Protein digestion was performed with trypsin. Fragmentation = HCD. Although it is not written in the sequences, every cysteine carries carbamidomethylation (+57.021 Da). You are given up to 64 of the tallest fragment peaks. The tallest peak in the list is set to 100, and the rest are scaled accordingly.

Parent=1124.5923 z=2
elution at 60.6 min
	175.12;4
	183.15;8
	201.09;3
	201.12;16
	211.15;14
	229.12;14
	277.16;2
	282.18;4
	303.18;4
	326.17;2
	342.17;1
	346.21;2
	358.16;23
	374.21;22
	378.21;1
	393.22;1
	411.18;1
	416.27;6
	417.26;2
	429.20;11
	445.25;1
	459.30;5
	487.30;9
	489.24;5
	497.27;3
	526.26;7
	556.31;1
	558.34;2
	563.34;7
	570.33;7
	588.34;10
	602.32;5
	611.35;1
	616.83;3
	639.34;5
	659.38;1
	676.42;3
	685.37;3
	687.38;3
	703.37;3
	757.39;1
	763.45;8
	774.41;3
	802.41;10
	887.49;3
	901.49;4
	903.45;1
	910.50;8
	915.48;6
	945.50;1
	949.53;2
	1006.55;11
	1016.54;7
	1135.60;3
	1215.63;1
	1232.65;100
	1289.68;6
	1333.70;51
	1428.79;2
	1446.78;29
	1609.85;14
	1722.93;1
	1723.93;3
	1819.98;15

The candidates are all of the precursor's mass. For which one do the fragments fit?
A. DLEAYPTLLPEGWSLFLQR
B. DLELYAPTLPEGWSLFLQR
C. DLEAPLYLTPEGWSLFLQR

C.

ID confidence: 0.99
Annotation:
m/z 1232.65: y10
m/z 1333.70: y11
m/z 1446.78: y12
m/z 358.16: b3
m/z 374.21: internal-PLY
m/z 201.12: a2
m/z 1819.98: y15
m/z 1609.85: y13
m/z 229.12: b2
m/z 211.15: internal-PL
m/z 1006.55: y8
m/z 429.20: b4
m/z 802.41: b7
m/z 588.34: internal-PLYLT
m/z 487.30: internal-PLYL
m/z 763.45: y6
m/z 183.15: internal-PL-CO
m/z 910.50: y15++
m/z 1016.54: b9
m/z 526.26: b5
m/z 563.34: y4
m/z 416.27: y3
m/z 915.48: b8
m/z 639.34: b6
m/z 303.18: y2
m/z 175.12: y1
m/z 901.49: y15-H2O++
m/z 282.18: internal-APL
m/z 676.42: y5
m/z 201.09: internal-EA
m/z 774.41: a7
m/z 1723.93: y14 isotope
m/z 616.83: y10++
m/z 1135.60: y9
m/z 949.53: y7
m/z 277.16: internal-LY
m/z 1428.79: y12-H2O
m/z 1722.93: y14
m/z 378.21: internal-YLT
m/z 611.35: a6
m/z 445.25: internal-APLY
m/z 1215.63: y10-NH3